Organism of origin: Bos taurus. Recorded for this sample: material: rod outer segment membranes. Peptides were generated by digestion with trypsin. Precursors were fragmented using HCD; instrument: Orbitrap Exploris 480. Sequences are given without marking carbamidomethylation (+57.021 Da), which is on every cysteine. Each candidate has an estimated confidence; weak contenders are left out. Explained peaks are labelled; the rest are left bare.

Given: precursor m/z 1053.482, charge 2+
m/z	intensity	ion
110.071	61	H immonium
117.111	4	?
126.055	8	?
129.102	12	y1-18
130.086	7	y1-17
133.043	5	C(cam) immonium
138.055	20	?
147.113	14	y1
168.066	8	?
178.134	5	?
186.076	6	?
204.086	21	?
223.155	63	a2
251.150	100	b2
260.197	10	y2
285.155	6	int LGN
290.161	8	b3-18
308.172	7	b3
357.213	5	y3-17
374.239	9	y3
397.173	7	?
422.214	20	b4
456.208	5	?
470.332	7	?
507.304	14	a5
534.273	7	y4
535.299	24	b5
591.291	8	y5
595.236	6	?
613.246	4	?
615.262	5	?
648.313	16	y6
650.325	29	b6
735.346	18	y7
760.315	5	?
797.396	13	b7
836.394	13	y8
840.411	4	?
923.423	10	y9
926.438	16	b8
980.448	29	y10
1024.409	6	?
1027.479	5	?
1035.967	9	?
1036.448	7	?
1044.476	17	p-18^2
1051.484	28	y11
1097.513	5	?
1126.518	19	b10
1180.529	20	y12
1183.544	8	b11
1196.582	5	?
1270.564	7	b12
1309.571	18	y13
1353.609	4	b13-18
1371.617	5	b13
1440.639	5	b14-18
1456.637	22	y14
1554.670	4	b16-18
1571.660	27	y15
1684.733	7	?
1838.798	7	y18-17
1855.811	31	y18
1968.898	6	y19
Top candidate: HLGNIDFEEAGSTSGGCNLK
Conf.: high, 99%
Modified residues: only the fixed ones; Elemental formula: C87H136N26O33S; Theoretical neutral mass: 2104.9484 Da; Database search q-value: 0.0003; Protein: Unconventional myosin-VI (MYO6, E1BPK6); Termini: one end was not made by the enzyme; Stretches of unproven order: none